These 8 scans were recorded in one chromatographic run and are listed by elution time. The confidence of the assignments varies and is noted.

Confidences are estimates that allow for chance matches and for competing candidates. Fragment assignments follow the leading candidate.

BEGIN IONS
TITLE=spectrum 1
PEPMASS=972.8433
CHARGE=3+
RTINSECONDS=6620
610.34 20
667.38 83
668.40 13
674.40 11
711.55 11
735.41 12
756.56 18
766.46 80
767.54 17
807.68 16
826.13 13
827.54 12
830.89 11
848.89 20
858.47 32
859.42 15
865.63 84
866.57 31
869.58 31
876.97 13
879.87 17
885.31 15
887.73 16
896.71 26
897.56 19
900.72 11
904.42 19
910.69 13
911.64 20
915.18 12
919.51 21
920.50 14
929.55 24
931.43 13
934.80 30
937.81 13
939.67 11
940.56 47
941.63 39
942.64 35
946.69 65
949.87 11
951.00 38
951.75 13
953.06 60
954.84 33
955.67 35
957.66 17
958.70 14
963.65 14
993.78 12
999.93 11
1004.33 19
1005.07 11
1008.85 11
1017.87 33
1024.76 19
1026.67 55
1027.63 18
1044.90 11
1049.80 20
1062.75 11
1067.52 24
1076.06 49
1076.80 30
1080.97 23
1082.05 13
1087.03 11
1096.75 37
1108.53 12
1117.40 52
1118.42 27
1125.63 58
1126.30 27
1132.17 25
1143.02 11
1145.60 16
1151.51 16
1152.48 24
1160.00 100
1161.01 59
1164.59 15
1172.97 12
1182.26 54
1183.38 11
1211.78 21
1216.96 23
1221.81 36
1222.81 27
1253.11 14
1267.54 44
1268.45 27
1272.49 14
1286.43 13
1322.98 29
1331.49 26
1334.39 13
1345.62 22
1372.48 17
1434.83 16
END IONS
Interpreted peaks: {"y5": 610.34, "y6": 667.38, "y6 13C": 668.40, "b8": 756.56, "y7": 766.46, "y7 13C": 767.54, "y8": 865.63, "y8 13C": 866.57, "b9": 869.58, "b18^2+": 876.97, "b19^2+": 934.80, "y20^2+": 1024.76, "b21^2+": 1026.67, "y10": 1049.80, "b22^2+": 1076.06, "b11": 1096.75, "b23^2+": 1125.63, "b12": 1211.78, "y24^2+": 1216.96, "y12": 1221.81, "y12 13C": 1222.81, "y14": 1434.83}
Top hit: SRGPSASLLVQN[+0.9840]GTLNVGDAIVVGNTYGR, probability 80%; or SRGPSASLLVQNGTLN[+0.9840]VGDAIVVGNTYGR, probability 5%; or SRGPSASLLVQ[+0.9840]NGTLNVGDAIVVGNTYGR, probability 5%
Localization is not certain.
From protein: Translation initiation factor IF-2 (infB, A6QGG8) | Measured neutral mass: 2915.508 Da

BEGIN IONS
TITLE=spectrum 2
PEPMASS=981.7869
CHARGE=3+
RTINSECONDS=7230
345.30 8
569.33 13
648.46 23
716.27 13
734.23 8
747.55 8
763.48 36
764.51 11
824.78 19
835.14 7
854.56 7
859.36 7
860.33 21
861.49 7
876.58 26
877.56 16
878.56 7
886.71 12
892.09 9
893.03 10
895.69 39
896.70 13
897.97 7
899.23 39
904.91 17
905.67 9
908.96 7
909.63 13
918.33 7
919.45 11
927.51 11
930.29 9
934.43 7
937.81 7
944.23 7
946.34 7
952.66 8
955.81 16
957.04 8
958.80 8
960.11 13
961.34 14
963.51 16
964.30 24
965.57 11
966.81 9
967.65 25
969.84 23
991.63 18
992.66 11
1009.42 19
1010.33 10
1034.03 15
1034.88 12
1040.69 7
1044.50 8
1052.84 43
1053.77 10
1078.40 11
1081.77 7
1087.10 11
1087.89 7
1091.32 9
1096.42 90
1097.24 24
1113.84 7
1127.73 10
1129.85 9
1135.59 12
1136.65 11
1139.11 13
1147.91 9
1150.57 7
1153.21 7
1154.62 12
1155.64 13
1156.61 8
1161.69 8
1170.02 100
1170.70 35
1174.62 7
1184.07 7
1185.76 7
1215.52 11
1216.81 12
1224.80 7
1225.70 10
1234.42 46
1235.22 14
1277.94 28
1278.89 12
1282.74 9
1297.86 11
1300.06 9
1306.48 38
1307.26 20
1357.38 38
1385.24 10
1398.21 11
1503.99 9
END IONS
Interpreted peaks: {"y3": 345.30, "y6": 648.46, "y13-18^2+": 747.55, "y7": 763.48, "y7 13C": 764.51, "y8": 876.58, "y8 13C": 877.56, "b17^2+": 895.69, "y17^2+": 952.66, "y9": 991.63, "y9 13C": 992.66, "b10": 1040.69, "y19^2+": 1052.84, "b20^2+": 1091.32, "y20^2+": 1096.42, "b11-18": 1135.59, "b11-18 13C": 1136.65, "y10": 1154.62, "y21^2+": 1170.02, "b22^2+": 1184.07, "b12": 1224.80, "y22^2+": 1234.42, "b24^2+": 1300.06, "y24^2+": 1306.48, "y25^2+": 1357.38, "b26^2+": 1385.24}
Top hit: ETTGSEFSSNLAAHIDQ[+0.9840]YDIDAMTGIR, probability 80%
Measured neutral mass: 2942.339 Da

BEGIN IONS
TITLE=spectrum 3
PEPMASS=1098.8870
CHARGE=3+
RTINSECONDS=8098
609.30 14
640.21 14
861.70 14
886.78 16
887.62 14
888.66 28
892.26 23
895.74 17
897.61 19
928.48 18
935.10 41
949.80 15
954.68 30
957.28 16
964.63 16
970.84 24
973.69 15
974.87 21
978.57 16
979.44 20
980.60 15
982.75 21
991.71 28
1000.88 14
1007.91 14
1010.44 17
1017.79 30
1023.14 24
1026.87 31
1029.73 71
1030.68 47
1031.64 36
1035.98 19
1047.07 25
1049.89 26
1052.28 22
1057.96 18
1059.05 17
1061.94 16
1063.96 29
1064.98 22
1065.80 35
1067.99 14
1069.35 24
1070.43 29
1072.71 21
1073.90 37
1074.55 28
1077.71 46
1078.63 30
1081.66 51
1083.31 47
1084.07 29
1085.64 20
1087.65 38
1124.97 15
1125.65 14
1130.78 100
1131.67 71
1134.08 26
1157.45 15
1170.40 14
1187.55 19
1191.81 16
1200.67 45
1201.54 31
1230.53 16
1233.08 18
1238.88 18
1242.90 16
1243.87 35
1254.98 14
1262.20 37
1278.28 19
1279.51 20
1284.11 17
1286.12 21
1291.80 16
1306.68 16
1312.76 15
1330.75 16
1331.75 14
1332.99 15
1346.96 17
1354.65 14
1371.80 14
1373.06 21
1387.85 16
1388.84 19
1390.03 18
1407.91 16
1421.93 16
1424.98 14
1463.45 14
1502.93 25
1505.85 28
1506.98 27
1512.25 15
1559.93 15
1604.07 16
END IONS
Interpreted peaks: {"y17^2+": 895.74, "b17^2+": 954.68, "b9": 964.63, "b19-18^2+": 1017.79, "b19^2+": 1026.87, "y10": 1029.73, "y10 13C": 1030.68, "b10": 1077.71, "b10 13C": 1078.63, "b20^2+": 1083.31, "y11": 1130.78, "y11 13C": 1131.67, "y23^2+": 1230.53, "y12": 1243.87, "b12": 1291.80, "y13": 1330.75, "y13 13C": 1331.75, "y14": 1387.85, "b13-18": 1388.84, "b13-18 13C": 1390.03, "y15": 1502.93, "b14 or y28^2+": 1505.85, "y16": 1604.07}
Top hit: VGQSSDFDKLTLDVWTN[+0.9840]GSITPQESVSLAAK, probability 65%
Measured neutral mass: 3293.639 Da

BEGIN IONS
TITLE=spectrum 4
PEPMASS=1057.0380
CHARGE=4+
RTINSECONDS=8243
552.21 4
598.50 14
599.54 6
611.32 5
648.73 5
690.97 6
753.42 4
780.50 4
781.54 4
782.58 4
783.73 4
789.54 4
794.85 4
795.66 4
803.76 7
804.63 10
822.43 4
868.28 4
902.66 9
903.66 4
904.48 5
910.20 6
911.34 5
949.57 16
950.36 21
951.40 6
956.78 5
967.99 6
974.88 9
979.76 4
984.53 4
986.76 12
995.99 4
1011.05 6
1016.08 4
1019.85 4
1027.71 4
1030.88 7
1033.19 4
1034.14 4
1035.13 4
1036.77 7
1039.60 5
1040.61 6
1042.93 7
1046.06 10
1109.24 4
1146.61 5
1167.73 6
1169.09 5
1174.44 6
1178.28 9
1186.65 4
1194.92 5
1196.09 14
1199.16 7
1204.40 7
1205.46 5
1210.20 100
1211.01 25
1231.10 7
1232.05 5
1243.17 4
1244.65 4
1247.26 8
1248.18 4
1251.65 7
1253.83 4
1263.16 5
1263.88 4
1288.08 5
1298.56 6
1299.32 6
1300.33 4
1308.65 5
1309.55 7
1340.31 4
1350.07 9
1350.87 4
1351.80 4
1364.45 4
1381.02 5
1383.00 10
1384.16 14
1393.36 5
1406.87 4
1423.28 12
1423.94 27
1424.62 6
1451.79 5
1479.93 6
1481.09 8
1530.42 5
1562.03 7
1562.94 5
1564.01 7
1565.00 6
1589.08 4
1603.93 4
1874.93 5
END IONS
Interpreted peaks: {"b5": 598.50, "b5 13C": 599.54, "y7": 789.54, "y8": 902.66, "y8 13C": 903.66, "b24^3+ or y24^3+": 949.57, "y10": 1167.73, "y31^3+": 1210.20, "y24^2+": 1423.28, "b24^2+": 1423.94, "y27^2+": 1603.93}
Top hit: IAFHEPPINTFLPDSTYWKDKN[+0.9840]DDIVHQILTEGLEK, probability 55%; or IAFHEPPINTFLPDSTYWKDKNDDIVHQILTEGLEK with an M+1 precursor, probability 10%
Measured neutral mass: 4224.123 Da

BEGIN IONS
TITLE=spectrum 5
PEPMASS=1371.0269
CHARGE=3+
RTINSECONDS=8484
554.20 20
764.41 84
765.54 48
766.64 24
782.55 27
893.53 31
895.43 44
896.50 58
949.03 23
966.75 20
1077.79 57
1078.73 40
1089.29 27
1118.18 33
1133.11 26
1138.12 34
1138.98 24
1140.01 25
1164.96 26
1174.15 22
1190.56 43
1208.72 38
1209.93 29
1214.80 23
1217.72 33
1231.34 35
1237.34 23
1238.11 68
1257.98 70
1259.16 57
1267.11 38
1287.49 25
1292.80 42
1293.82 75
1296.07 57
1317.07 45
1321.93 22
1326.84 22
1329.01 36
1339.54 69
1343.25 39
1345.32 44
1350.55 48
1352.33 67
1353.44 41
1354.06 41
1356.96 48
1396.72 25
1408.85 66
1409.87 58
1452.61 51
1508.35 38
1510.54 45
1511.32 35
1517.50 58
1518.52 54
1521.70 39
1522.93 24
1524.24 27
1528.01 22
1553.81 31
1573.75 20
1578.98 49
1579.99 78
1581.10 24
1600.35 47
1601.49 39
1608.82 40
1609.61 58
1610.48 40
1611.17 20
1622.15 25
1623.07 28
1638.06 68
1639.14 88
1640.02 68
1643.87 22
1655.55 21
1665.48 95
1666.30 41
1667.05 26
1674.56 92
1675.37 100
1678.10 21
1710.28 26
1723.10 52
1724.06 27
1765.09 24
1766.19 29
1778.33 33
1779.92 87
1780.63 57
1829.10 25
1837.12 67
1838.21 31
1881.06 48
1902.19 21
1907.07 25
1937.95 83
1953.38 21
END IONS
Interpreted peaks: {"y6": 764.41, "y6 13C": 765.54, "b7": 782.55, "y7": 893.53, "b9": 966.75, "y9": 1077.79, "y9 13C": 1078.73, "b22^2+": 1174.15, "b11": 1208.72, "b23^2+": 1217.72, "y23^2+": 1237.34, "b25^2+": 1296.07, "y11": 1321.93, "b26^2+": 1352.33, "y12": 1408.85, "y12 13C": 1409.87, "y27^2+": 1452.61, "y13": 1521.70, "y29^2+": 1573.75, "y14": 1578.98, "y30^2+": 1608.82, "b15": 1639.14, "b15 13C": 1640.02, "y31^2+": 1665.48, "b32^2+": 1674.56, "y15": 1678.10, "y32^2+ or b33^2+": 1723.10, "y16": 1765.09, "y16 13C": 1766.19, "y34^2+": 1837.12, "y18": 1907.07}
Top hit: THLSDLDIANQSTLQ[+0.9840]PIKDIAASVGISEDALEPYGHYK, probability 65%; or THLSDLDIAN[+0.9840]QSTLQPIKDIAASVGISEDALEPYGHYK, probability 10%; or THLSDLDIANQ[+0.9840]STLQPIKDIAASVGISEDALEPYGHYK, probability 10%
Localization is not certain.
From protein: Formate--tetrahydrofolate ligase (fhs, A6QHR5) | Measured neutral mass: 4110.059 Da

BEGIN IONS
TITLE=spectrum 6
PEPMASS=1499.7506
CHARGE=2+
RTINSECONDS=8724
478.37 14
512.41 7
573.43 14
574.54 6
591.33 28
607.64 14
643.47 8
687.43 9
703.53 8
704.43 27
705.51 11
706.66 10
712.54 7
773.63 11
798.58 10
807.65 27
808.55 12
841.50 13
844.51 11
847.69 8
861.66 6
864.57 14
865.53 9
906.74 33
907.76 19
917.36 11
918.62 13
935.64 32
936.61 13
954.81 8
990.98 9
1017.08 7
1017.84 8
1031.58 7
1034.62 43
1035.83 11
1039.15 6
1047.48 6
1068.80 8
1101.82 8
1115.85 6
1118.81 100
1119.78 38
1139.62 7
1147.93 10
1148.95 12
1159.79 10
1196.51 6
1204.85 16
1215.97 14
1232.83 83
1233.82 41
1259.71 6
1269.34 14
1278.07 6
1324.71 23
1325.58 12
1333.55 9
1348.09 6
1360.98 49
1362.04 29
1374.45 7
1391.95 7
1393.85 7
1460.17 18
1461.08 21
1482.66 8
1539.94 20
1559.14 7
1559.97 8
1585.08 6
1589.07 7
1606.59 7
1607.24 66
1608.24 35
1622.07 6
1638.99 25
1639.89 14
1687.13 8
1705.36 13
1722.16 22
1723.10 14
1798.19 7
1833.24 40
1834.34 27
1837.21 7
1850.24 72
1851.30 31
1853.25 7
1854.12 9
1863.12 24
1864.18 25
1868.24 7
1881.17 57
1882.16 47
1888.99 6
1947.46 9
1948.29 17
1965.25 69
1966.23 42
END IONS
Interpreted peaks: {"y4": 478.37, "b4-18": 573.43, "b4": 591.33, "y5": 607.64, "b5": 704.43, "b5 13C": 705.51, "y6": 706.66, "y7": 807.65, "y7 13C": 808.55, "b6-17": 847.69, "y15^2+": 861.66, "b6": 864.57, "b6 13C": 865.53, "y8": 906.74, "y8 13C": 907.76, "b7-17": 918.62, "b7": 935.64, "b7 13C": 936.61, "b8": 1034.62, "y10-17": 1101.82, "y10": 1118.81, "y10 13C": 1119.78, "y21^2+": 1204.85, "y11": 1232.83, "y11 13C": 1233.82, "b10-18": 1259.71, "y22^2+": 1269.34, "y23^2+": 1333.55, "y12": 1360.98, "y12 13C": 1362.04, "b12": 1539.94, "y14-18": 1589.07, "y14": 1607.24, "y14 13C": 1608.24, "b13-17": 1622.07, "b13": 1638.99, "b13 13C": 1639.89, "y15": 1722.16, "y15 13C": 1723.10, "y16": 1850.24, "y16 13C": 1851.30, "b15-18": 1863.12, "b15-18 13C": 1864.18, "b15": 1881.17, "b15 13C": 1882.16, "y17": 1965.25, "y17 13C": 1966.23}
Top hit: [+57.0215]-YLQEIC[+57.0215]AVDQDFVKNPDVTVEAFLK, probability 60%
Measured neutral mass: 2997.487 Da

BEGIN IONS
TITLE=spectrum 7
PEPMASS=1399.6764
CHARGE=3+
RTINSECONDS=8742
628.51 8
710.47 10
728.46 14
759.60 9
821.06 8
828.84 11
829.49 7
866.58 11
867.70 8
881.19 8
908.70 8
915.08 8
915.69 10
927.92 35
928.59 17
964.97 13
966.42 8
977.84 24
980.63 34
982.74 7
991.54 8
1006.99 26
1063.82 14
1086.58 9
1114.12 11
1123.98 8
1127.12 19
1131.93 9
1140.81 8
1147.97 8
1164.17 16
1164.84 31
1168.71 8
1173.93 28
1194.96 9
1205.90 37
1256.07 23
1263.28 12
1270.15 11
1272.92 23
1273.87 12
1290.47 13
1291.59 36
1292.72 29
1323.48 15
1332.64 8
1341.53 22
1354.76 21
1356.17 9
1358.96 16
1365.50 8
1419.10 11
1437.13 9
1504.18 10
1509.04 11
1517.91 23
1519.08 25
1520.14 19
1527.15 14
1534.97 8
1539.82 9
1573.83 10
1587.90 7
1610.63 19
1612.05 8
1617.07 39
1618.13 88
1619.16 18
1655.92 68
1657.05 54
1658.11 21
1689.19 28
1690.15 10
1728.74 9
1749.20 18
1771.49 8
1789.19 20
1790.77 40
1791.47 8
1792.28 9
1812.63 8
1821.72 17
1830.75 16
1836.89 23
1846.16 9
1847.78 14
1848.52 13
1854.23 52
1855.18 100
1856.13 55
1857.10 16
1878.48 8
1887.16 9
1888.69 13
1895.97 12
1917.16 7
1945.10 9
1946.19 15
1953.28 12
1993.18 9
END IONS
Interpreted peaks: {"b13^2+": 759.60, "y6": 866.58, "y6 13C": 867.70, "y16^2+": 927.92, "y7": 980.63, "y20^2+": 1127.12, "y23^2+": 1256.07, "y24^2+": 1291.59, "y11": 1354.76, "b13": 1517.91, "b13 13C": 1519.08, "b14": 1617.07, "y30^2+": 1618.13, "y14": 1655.92, "y14 13C": 1657.05, "b16": 1789.19, "b17": 1846.16, "b35^2+": 1887.16, "a18": 1917.16, "b18": 1945.10}
Top hit: NIVTEYQDALRDVVATGVQN[+0.9840]GVPTPGFSSSINYYDSYR, probability 35%
Measured neutral mass: 4196.007 Da

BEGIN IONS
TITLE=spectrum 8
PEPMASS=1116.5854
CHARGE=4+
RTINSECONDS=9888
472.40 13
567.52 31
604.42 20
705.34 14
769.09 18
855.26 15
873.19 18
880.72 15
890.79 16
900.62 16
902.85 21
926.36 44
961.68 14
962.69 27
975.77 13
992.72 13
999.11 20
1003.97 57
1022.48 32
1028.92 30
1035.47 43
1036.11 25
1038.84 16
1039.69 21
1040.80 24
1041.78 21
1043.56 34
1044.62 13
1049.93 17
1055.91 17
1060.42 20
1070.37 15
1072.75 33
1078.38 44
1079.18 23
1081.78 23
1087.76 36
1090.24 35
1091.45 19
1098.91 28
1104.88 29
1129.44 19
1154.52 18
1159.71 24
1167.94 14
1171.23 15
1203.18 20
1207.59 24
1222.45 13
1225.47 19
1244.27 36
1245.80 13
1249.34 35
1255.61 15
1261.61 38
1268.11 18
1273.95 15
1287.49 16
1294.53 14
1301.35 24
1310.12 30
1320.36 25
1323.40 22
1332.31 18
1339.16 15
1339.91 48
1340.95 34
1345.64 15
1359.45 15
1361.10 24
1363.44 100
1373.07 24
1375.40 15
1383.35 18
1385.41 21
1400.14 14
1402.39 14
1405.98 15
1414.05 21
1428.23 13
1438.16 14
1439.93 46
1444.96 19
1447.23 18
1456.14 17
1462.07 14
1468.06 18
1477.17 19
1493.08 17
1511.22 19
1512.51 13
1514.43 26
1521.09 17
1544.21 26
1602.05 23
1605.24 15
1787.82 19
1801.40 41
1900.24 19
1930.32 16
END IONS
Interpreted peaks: none made
Top hit: not identified
Measured neutral mass: 4462.312 Da

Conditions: This one is from Staphylococcus aureus subsp. aureus str. Newman. The study examines how a T-box riboswitch and RNase III/RNase J-mediated RNA decay control the methionine biosynthesis operon metICFE-mdh in Staphylococcus aureus. For proteomics, bacteria grown in chemically defined medium without methionine were given methionine and sampled over time, both for label-free protein quantification and for protein half-life determination by a SILAC-style heavy/light arginine and lysine medium switch. Sample conditions: strain: Newman; material: cells; medium: chemically defined medium without methionine; treatment: methionine addition after methionine deprivation; dose: 10 mM methionine; time: 60 min after methionine addition; method: Orbitrap Elite, label-free. Proteins were cut into peptides with trypsin. Peptide fragmentation: CID. Fragment masses are of low resolution, good to about 0.5 m/z.